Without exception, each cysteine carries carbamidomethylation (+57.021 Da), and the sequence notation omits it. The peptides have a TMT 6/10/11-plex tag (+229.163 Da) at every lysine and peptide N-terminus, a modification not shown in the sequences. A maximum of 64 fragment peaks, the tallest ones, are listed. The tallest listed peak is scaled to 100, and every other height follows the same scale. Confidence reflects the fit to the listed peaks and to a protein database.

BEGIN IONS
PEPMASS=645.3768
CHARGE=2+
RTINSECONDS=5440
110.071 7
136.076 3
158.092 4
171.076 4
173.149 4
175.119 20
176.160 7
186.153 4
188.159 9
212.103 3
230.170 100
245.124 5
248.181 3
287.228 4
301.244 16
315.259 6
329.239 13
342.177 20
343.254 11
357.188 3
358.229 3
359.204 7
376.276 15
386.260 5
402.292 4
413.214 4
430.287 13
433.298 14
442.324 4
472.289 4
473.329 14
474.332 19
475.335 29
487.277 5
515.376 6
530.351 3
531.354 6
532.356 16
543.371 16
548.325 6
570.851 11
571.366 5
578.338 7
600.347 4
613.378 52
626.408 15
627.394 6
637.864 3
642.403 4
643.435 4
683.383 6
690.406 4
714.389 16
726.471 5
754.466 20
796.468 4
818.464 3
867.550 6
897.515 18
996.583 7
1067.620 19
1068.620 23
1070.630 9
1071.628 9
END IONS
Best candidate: VTLM[Oxidation]QLPSR, 0.99
Mods: oxidation on M4
Molecular formula: C53[13C]4H101N14[15N]O16S
Monoisotopic mass: 1288.7376 Da
Error: +1.1 ppm
Explained intensity: 51%
Bond coverage: 7 of 8
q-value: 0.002
Precursor neutral mass: 1288.739 Da
Assignments: 230.170 [cleaved tag] | 613.378 [prec-CH4SO²⁺] | 175.119 [y1] | 754.466 [b5-CH4SO] | 342.177 [y3-NH3] | 897.515 [y8-CH4SO] | 543.371 [b3] | 301.244 [a1] | 626.408 [b4-CH4SO] | 329.239 [b1] | 430.287 [b2] | 359.204 [y3] | 515.376 [a3] | 683.383 [y6-CH4SO] | 867.550 [b6-CH4SO] | 245.124 [y2-NH3] | 158.092 [y1-NH3] | 600.347 [y5] | 796.468 [y7-CH4SO] | 402.292 [a2] | 472.289 [y4] | 690.406 [b4] | 818.464 [b5]

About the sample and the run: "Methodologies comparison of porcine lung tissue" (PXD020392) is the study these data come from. Source species: Sus scrofa domesticus. Recorded for this sample: material: lung tissue; tmt mix: control and hydrogen sulfide inhalation lung samples; fraction: fraction 4. The proteins underwent trypsin digestion. The spectra come from Orbitrap Fusion Lumos, and fragmentation was by HCD.